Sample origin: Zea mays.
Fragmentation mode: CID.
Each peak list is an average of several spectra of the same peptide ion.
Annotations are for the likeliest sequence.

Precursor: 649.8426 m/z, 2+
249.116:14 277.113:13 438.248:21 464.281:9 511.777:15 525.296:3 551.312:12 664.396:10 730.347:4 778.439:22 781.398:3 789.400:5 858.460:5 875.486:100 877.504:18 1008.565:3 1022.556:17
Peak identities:
mz,ion
464.281,y4
551.312,y5 +S
664.396,y6 +L
778.439,y7 +N
875.486,y8 +P
438.248,y8++
1022.556,y9 +F
511.777,y9++
277.113,b2 +EF
858.460,y8-NH3
730.347,b6-H2O
525.296,PNLSI internal
Candidates, best first: {"EFFPNLSIGFK": 0.99}
Formula: C64H91N13O16 | Explained intensity: 84% | Residues whose order the peaks leave open: E1-F2, I8-K11